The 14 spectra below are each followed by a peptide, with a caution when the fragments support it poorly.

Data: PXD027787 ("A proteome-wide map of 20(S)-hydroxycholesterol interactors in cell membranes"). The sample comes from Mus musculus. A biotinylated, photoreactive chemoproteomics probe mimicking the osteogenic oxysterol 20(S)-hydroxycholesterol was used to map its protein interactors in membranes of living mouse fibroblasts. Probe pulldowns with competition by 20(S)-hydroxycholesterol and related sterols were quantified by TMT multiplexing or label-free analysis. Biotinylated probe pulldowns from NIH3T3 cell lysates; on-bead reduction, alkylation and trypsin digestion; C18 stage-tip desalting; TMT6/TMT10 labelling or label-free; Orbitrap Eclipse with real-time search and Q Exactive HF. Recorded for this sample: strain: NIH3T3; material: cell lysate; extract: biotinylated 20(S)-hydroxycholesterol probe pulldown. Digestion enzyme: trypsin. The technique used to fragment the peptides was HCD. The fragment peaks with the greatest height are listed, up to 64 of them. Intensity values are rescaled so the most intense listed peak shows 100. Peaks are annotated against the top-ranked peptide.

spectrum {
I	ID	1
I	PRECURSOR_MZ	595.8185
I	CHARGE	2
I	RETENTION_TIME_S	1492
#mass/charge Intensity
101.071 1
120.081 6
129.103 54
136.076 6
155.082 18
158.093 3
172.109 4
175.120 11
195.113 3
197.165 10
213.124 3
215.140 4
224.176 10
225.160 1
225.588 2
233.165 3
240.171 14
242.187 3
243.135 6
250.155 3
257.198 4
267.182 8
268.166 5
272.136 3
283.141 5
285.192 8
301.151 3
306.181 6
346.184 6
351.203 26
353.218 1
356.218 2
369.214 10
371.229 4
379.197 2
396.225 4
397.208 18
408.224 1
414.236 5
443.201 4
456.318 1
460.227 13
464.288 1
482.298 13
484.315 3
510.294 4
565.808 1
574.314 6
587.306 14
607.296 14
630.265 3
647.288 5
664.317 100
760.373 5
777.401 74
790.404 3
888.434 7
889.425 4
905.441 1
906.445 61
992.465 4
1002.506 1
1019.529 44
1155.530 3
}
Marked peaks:
664.317,y6
777.401,y7
906.445,y8
1019.529,y9
397.208,b3-NH3
607.296,y5
587.306,p-NH3 2+
460.227,y4
175.120,y1
267.182,b2-H2O
285.192,b2
888.434,y8-H2O
243.135,internal LE
120.081,imm(F)
346.184,y3
268.166,b2-NH3
414.236,b3
647.288,y6-NH3
760.373,y7-NH3
510.294,b4-NH3
889.425,y8-NH3
215.140,internal LE-CO
443.201,y4-NH3
172.109,b1
257.198,a2
396.225,b3-H2O
158.093,y1-NH3
272.136,y2-NH3
356.218,internal LEI
1002.506,y9-NH3
Top candidate: (+43.01)-KLEIGFNGNR
Confidence: 90%
Modifications: carbamylation on the N-terminus
Error: +1.7 ppm
Matched intensity: 66%
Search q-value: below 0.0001
Protein match: Transmembrane 9 superfamily member 3 (Tm9sf3, Q9ET30)
Precursor neutral mass: 1189.622 Da
Order taken from the database: G8-N9

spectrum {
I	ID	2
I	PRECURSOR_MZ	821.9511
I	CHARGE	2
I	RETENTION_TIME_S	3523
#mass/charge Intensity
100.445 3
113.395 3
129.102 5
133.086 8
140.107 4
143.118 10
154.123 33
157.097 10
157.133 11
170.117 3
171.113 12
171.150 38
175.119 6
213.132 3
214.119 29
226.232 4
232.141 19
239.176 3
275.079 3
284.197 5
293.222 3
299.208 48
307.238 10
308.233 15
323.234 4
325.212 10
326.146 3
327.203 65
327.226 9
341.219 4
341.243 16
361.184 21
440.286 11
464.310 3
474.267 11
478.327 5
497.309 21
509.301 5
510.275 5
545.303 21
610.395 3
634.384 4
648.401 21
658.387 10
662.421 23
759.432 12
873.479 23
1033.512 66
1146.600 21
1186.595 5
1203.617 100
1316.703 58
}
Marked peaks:
1203.617,y11
1033.512,y9
327.203,b3
1316.703,y12
299.208,a3
214.119,b2
873.479,y8
497.309,b5
545.303,y5
361.184,y3
1146.600,y10
232.141,y2
759.432,y7
171.113,internal GI
440.286,b4
474.267,y4
658.387,y6
157.097,b1
143.118,internal GI-CO
175.119,y1
284.197,internal GIL
129.102,a1
1186.595,y11-NH3
341.219,internal GILG
275.079,internal C(+57.02)N
610.395,b6
Top candidate: (+43.01)-LGILGLC(+57.02)NTLAIEGR
Confidence: 85%
Modifications: carbamylation on the N-terminus and carbamidomethylation on C7
Error: +0.3 ppm
Matched intensity: 71%
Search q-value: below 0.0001
Protein match: Peroxisomal multifunctional enzyme type 2 (Hsd17b4, P51660)
Precursor neutral mass: 1641.888 Da
Order taken from the database: none

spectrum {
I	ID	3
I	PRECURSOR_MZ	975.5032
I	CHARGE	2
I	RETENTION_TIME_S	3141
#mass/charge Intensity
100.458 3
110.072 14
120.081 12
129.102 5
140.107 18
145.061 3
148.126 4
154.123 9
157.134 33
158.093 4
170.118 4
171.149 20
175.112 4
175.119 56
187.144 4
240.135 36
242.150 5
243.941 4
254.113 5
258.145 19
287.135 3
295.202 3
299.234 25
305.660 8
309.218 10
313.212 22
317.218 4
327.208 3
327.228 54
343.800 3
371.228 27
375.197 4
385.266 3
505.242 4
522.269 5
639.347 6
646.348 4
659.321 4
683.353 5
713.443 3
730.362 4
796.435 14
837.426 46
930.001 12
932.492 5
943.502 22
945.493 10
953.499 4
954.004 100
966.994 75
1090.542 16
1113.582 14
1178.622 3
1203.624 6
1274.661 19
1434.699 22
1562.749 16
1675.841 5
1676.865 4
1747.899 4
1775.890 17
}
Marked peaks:
966.994,p-NH3 2+
175.119,y1
837.426,y7
240.135,b2-H2O
371.228,b3
1434.699,y12-NH3
258.145,b2
1274.661,y11-NH3
1775.890,b15
1562.749,y13-NH3
1090.542,y9-NH3
1113.582,b9
120.081,imm(F)
1203.624,y10-NH3
522.269,y4
242.150,internal LQ
1675.841,y14-NH3
646.348,y11 2+
1747.899,a15
505.242,y4-NH3
375.197,y3
659.321,b5
158.093,y1-NH3
730.362,b6
287.135,y2-NH3
145.061,b1
Top candidate: (+43.01)-TILQC(+57.02)ALNRPAFFAER
Confidence: 90%
Modifications: carbamylation on the N-terminus and carbamidomethylation on C5
Error: -1.2 ppm
Matched intensity: 49%
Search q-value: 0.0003
Protein match: Annexin A7 (Anxa7, Q07076)
Precursor neutral mass: 1948.992 Da
Order taken from the database: Q4-C5, L7-R9, P10-F12, A14-E15

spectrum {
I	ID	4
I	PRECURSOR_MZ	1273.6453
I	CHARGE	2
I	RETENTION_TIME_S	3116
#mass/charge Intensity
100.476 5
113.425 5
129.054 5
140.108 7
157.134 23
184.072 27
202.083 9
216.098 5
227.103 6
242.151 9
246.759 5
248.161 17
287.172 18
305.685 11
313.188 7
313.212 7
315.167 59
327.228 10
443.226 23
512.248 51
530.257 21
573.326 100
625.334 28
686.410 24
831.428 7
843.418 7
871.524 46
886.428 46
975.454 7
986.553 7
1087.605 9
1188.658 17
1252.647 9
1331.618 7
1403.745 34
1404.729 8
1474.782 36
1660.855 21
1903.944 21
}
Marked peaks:
573.326,y5
315.167,b3
512.248,b5-H2O
871.524,y8
886.428,b8
1474.782,y14
1403.745,y13
625.334,b6-H2O
184.072,b2-H2O
686.410,y6
443.226,b4
1660.855,y15
530.257,b5
1903.944,y17
287.172,a3
248.161,y2
1188.658,y11
202.083,b2
1087.605,y10
242.151,internal LQ
986.553,y9
313.188,internal ALQ
227.103,internal PE
216.098,internal QS
Top candidate: (+43.01)-SALQSINEWASQTTDGKLPEVTK
Confidence: 90%
Modifications: carbamylation on the N-terminus
Error: +3.9 ppm
Matched intensity: 84%
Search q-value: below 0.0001
Protein match: Serpin H1 (Serpinh1, P19324)
Precursor neutral mass: 2545.276 Da
Order taken from the database: S1-A2, N7-E8, S11-Q12, G16-K17, P19-V21, T22-K23

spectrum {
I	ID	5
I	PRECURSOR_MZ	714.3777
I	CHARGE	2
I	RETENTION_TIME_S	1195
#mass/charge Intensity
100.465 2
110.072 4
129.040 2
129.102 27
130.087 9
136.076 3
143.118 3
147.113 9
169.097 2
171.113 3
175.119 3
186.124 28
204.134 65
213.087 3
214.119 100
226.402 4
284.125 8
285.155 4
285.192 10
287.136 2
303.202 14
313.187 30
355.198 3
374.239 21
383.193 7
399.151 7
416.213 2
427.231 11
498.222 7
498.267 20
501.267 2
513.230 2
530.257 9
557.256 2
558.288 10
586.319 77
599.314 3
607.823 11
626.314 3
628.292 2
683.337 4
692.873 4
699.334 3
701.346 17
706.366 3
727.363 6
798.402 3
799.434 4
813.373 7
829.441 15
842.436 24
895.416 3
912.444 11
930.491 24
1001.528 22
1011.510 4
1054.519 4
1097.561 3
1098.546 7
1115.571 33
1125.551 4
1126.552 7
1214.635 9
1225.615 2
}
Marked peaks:
214.119,b2
586.319,y6
204.134,y2
1115.571,y11
313.187,b3
186.124,a2
129.102,y1-H2O
930.491,y9
842.436,b8
1001.528,y10
374.239,y4
498.267,b5
701.346,y7
829.441,y8
303.202,y3
427.231,b4
607.823,y12 2+
558.288,y11 2+
285.192,a3
1214.635,y12
130.087,y1-NH3
147.113,y1
284.125,internal PDA
399.151,internal DPDA
383.193,internal PDAV
1098.546,y11-NH3
1054.519,b10
285.155,internal VNA
683.337,y7-H2O
1125.551,b11
213.087,internal DP
1097.561,y11-H2O
599.314,b6
171.113,internal AV
143.118,internal AV-CO
416.213,internal ATKD
287.136,internal NAT
501.267,y10 2+
Top candidate: (+43.01)-GIVNATKDPDAVGK
Confidence: 90%
Modifications: carbamylation on the N-terminus
Error: -0.5 ppm
Matched intensity: 86%
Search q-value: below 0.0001
Protein match: NADH dehydrogenase [ubiquinone] 1 alpha subcomplex subunit 9, mitochondrial (Ndufa9, Q9DC69)
Precursor neutral mass: 1426.741 Da
Order taken from the database: G1-I2, P9-D10

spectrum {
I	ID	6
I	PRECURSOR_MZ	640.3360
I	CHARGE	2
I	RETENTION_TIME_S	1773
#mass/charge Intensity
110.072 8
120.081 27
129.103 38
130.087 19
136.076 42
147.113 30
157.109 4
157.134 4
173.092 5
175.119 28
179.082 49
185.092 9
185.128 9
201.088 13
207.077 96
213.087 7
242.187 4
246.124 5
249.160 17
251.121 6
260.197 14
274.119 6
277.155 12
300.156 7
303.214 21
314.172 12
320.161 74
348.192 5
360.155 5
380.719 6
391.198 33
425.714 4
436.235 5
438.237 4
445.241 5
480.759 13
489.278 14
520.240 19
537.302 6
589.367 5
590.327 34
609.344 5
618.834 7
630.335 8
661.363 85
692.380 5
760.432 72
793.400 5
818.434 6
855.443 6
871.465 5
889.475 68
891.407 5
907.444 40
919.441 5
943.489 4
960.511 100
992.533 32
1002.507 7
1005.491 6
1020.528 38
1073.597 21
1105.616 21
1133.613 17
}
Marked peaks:
960.511,y9
207.077,b1
661.363,y6
320.161,b2
760.432,y7
889.475,y8
179.082,a1
136.076,imm(Y)
590.327,y5
391.198,b3
175.119,y1
303.214,y2
1073.597,y10
520.240,b4
489.278,y4
201.088,internal AE
480.759,y9 2+
314.172,internal LAE
185.128,internal LA
300.156,internal AEV
537.302,y10 2+
380.719,y7 2+
436.235,y8-H2O 2+
871.465,y8-H2O
445.241,y8 2+
173.092,internal AT
943.489,y9-NH3
157.109,y1-H2O
157.134,internal LA-CO
Top candidate: (+43.01)-YLAEVATGEKR
Confidence: 85%
Modifications: carbamylation on the N-terminus
Error: +0.5 ppm
Matched intensity: 66%
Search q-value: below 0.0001
Protein match: 14-3-3 protein gamma (Ywhag, P61982)
Precursor neutral mass: 1278.657 Da
Order taken from the database: G8-E9

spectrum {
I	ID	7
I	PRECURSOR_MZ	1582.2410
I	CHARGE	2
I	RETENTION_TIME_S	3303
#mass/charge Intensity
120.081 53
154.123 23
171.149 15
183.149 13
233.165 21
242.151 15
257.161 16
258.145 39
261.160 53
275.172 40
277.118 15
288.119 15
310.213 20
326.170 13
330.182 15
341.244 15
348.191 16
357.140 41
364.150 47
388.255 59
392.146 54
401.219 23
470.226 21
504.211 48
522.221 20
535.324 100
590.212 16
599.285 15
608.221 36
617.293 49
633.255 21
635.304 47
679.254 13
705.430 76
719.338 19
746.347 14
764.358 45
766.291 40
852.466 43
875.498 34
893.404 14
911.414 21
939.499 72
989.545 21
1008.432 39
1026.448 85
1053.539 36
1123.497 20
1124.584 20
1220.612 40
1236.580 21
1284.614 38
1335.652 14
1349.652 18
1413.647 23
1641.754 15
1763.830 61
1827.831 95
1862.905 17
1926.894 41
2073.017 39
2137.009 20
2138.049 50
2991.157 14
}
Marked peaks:
535.324,y4
1827.831,y16
1026.448,b9
705.430,y6
939.499,y8
1763.830,y16-CH4SO
388.255,y3
392.146,internal FED
261.160,b2
120.081,imm(F)
617.293,b6-H2O
635.304,b6
364.150,internal SEF
764.358,b7-H2O
852.466,y7
1926.894,y17
1220.612,y11-CH4SO
275.172,y2
1008.432,b9-H2O
258.145,y2-NH3
1284.614,y11
1053.539,y9
875.498,y8-CH4SO
1413.647,y12
401.219,b4-H2O
911.414,b8
1236.580,b11
233.165,a2
989.545,y9-CH4SO
2137.009,y19
1123.497,b10
1124.584,y10
310.213,internal PIV
1349.652,y12-CH4SO
1862.905,y17-CH4SO
348.191,b3
257.161,y2-H2O
277.118,internal EF
330.182,b3-H2O
288.119,internal ASE
242.151,internal LQ
1641.754,y14
1335.652,b12
893.404,b8-H2O
326.170,internal DPI
Top candidate: LFSASEFEDPIVGEDIEC(+57.02)ANSM(+15.99)GLFLQK as its M+1 isotope
Confidence: 99%
Modifications: carbamidomethylation on C18 and oxidation on M22
Matched intensity: 78%
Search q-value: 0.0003
Precursor neutral mass: 3162.467 Da (M+1 peak)
Order taken from the database: L1-F2, A4-E6, F7-E8, G13-E14, D15-I16, G23-L24, Q27-K28

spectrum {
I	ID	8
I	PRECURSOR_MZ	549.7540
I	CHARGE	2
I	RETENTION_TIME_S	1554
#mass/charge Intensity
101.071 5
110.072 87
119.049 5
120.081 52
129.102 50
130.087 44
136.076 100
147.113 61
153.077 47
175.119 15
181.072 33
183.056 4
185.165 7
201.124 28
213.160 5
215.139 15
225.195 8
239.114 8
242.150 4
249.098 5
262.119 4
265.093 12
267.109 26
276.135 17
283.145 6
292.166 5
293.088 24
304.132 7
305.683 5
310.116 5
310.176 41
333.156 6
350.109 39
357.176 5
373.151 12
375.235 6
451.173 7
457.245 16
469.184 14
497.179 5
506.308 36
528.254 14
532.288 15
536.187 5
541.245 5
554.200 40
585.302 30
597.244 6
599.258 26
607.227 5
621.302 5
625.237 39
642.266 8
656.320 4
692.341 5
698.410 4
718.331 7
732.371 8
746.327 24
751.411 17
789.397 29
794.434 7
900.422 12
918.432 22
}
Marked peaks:
136.076,imm(Y)
110.072,imm(H)
147.113,y1
120.081,imm(F)
129.102,y1-H2O
153.077,a1
130.087,y1-NH3
310.176,y2
181.072,b1
585.302,y5
789.397,y7
918.432,y8
276.135,internal FGA
457.245,y3
900.422,y8-H2O
732.371,y6
642.266,b6
333.156,internal GFGA
292.166,y2-H2O
310.116,b2
541.245,p-NH3 2+
262.119,internal GFG
Top candidate: (+43.01)-HEGFGAFYK
Confidence: 90%
Modifications: carbamylation on the N-terminus
Error: +0.4 ppm
Matched intensity: 56%
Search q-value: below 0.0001
Protein match: Mitochondrial adenyl nucleotide antiporter SLC25A24 (Slc25a24, Q8BMD8)
Precursor neutral mass: 1097.493 Da
Order taken from the database: G5-A6

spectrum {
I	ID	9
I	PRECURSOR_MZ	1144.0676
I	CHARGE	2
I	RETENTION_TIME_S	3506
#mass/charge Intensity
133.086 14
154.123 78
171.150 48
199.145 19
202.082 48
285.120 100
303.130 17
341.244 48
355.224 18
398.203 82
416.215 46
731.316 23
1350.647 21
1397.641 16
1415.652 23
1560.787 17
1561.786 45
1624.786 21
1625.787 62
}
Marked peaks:
285.120,b3-H2O
398.203,b4-H2O
1625.787,y15 M+1
202.082,b2
416.215,b4
1561.786,y15-CH4SO M+1
731.316,y7
1350.647,y13-CH4SO
1624.786,y15
303.130,b3
1560.787,y15-CH4SO
Top candidate: NSTIVFPLPVDMLQGIM(+15.99)GSNH as its M+1 isotope
Confidence: 85%
Modifications: oxidation on M17
Matched intensity: 65%
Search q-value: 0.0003
Protein match: Stomatin (Stom, P54116)
Precursor neutral mass: 2286.121 Da (M+1 peak)
Order taken from the database: N1-S2, V5-F6, P7-Q14, G15-H21

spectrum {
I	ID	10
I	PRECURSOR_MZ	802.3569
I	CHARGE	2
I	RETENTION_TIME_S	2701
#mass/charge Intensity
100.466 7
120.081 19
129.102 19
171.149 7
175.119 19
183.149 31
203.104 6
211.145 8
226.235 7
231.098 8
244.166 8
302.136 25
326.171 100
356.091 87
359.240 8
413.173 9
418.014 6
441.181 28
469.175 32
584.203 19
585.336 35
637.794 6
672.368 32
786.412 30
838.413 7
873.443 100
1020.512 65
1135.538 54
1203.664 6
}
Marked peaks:
873.443,y8
326.171,internal DPI
356.091,b3
1020.512,y9
1135.538,y10
585.336,y5
469.175,b4
672.368,y6
183.149,internal PI-CO
786.412,y7
441.181,a4
175.119,y1
584.203,b5
120.081,imm(F)
211.145,internal PI
359.240,y3
Top candidate: C(+39.99)DPIDFSNSPEALR
Confidence: 70%
Precursor neutral mass: 1602.699 Da

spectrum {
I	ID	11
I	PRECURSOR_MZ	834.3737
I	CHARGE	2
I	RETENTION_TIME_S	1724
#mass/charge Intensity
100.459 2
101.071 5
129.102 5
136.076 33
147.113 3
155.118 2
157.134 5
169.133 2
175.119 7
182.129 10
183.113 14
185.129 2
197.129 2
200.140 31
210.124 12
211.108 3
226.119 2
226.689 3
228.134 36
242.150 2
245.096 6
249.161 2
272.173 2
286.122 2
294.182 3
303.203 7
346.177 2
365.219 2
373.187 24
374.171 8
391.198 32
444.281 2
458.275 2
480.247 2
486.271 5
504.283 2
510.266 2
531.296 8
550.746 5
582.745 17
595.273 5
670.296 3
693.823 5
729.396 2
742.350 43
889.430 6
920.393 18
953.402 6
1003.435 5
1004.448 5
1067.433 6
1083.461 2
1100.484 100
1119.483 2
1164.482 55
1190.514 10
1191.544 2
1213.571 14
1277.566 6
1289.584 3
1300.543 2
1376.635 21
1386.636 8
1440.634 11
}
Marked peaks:
1100.484,y9-CH4SO
1164.482,y9
228.134,b2
136.076,imm(Y)
391.198,b3
200.140,a2
373.187,b3-H2O
1376.635,y11-CH4SO
920.393,y7
582.745,y9 2+
1213.571,y10-CH4SO
210.124,b2-H2O
1440.634,y11
374.171,b3-NH3
175.119,y1
245.096,internal PM(+15.99)
1067.433,y8
1277.566,y10
550.746,y9-CH4SO 2+
486.271,b4-H2O
1003.435,y8-CH4SO
101.071,a1
211.108,b2-NH3
670.296,y5
504.283,b4
510.266,y4
Top candidate: QVYLPM(+15.99)SYC(+57.02)YATR
Confidence: 90%
Modifications: oxidation on M6 and carbamidomethylation on C9
Error: -9.3 ppm
Matched intensity: 71%
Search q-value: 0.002
Protein match: Lanosterol synthase (Lss, Q8BLN5)
Precursor neutral mass: 1666.733 Da
Order taken from the database: Q1-V2, S7-Y8, Y10-T12

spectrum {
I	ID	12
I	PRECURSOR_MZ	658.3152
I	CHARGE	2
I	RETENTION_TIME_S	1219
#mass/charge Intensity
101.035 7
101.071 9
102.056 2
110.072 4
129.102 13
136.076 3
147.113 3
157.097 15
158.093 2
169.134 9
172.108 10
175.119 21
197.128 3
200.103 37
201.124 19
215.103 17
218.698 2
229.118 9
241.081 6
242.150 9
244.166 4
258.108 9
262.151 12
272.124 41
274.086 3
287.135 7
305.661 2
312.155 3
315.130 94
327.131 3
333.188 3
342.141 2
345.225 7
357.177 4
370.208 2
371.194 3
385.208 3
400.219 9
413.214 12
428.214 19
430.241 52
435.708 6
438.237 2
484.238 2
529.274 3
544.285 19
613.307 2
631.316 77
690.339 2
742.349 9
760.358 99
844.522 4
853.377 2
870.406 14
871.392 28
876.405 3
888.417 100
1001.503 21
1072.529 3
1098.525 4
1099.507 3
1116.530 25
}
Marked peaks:
888.417,y8
760.358,y7
315.130,b3
631.316,y6
430.241,y4
200.103,b2
871.392,y8-NH3
1116.530,y10
175.119,y1
1001.503,y9
201.124,internal DL-CO
428.214,b4
544.285,y5
215.103,internal VD
870.406,y8-H2O
262.151,y2
413.214,y4-NH3
172.108,a2
400.219,a4
742.349,y7-H2O
242.150,internal LQ
258.108,internal QE
229.118,internal DL
101.071,imm(Q)
287.135,a3
101.035,b1
435.708,y8-H2O 2+
357.177,internal DLQ
1098.525,y10-H2O
1099.507,y10-NH3
333.188,y3
371.194,internal LQE
158.093,y1-NH3
102.056,imm(E)
613.307,y6-H2O
Top candidate: (+43.01)-GVDLQESNPASR
Confidence: 90%
Modifications: carbamylation on the N-terminus
Error: -0.4 ppm
Matched intensity: 84%
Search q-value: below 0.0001
Protein match: Ras-related protein Rab-5C (Rab5c, P35278)
Precursor neutral mass: 1314.616 Da
Order taken from the database: none

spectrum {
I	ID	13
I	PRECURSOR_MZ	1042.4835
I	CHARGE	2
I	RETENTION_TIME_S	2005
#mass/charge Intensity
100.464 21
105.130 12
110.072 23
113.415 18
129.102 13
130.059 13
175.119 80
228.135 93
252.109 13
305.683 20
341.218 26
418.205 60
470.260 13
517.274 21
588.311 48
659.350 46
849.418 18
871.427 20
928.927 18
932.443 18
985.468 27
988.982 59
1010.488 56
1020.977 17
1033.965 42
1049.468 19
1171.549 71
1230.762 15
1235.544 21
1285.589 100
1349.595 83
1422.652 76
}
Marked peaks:
1285.589,y11-CH4SO
228.135,b2
1349.595,y11
175.119,y1
1422.652,y12-CH4SO
1171.549,y10-CH4SO
418.205,y3
1010.488,p-CH4SO 2+
588.311,y5
659.350,y6
1033.965,p-NH3 2+
985.468,y9-CH4SO
341.218,b3
110.072,imm(H)
517.274,y4
1235.544,y10
871.427,y8-CH4SO
1049.468,y9
849.418,b7
928.927,y15 2+
252.109,internal HN
129.102,a1
470.260,b4
Top candidate: (+43.01)-LALEQHNWNM(+15.99)EAAVQDR
Confidence: 80%
Precursor neutral mass: 2082.952 Da

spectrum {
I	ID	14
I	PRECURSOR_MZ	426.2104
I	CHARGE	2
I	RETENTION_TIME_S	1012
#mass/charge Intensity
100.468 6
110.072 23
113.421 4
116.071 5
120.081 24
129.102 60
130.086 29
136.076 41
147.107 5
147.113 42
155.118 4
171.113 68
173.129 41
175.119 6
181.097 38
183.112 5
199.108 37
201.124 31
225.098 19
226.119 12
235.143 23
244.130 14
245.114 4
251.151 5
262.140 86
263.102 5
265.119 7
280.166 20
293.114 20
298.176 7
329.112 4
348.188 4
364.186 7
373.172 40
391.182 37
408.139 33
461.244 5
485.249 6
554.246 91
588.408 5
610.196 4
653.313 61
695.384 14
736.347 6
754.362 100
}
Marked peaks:
754.362,y6
554.246,y4
262.140,y2
171.113,a2
653.313,y5
129.102,y1-H2O
147.113,y1
136.076,imm(Y)
173.129,internal TV-CO
373.172,y3-H2O
181.097,b2-H2O
391.182,y3
199.108,b2
408.139,internal YED
201.124,internal TV
130.086,y1-NH3
293.114,internal YE
280.166,b3-H2O
244.130,y2-H2O
364.186,internal TVY
265.119,internal YE-CO
298.176,b3
736.347,y6-H2O
183.112,internal TV-H2O
461.244,b4
245.114,y2-NH3
Top candidate: PTVYEDK
Confidence: 99%
Modifications: none
Error: -1.2 ppm
Matched intensity: 84%
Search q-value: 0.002
Protein match: Endoplasmic reticulum-Golgi intermediate compartment protein 1 (Ergic1, Q9DC16)
Precursor neutral mass: 850.406 Da
Order taken from the database: none